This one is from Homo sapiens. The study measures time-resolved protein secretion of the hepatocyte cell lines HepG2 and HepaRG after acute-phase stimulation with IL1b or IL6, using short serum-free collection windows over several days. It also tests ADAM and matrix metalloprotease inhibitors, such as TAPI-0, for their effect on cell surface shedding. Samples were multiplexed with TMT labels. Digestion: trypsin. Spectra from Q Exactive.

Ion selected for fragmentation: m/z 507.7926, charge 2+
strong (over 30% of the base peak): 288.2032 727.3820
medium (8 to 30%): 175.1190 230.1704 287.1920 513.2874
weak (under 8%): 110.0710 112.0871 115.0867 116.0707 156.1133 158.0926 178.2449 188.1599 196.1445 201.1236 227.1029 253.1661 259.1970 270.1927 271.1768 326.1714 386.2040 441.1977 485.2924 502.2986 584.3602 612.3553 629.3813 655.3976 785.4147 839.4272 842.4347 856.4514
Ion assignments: 175.1190 is y1 +R, 288.2032 is y2 +I, 502.2986 is y4 +VD, 287.1920 is b1 +(tmt)-G, 513.2874 is b3 +PE, 612.3553 is b4 +V, 727.3820 is b5 +D, 158.0926 is y1-NH3, 270.1927 is y2-H2O, 271.1768 is y2-NH3, 386.2040 is y3-NH3, 259.1970 is a1, 485.2924 is a3, 584.3602 is a4, 227.1029 is internal PE, 326.1714 is internal PEV, 441.1977 is internal PEVD, 112.0871 is immonium R-NH3, 230.1704 is tag ion
Putative IDs:
* (tmt)-GPEVDIR (firm, 99%)
Mods: a TMT 6/10/11-plex tag on the N-terminus
Chemical formula: C41[13C]4H76N11[15N]O14
Calculated mass: 1013.5708 Da
Precursor error: -0.2 ppm
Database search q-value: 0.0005
Source protein: Neuroblast differentiation-associated protein AHNAK (AHNAK, Q09666)
Observed mass: 1013.571 Da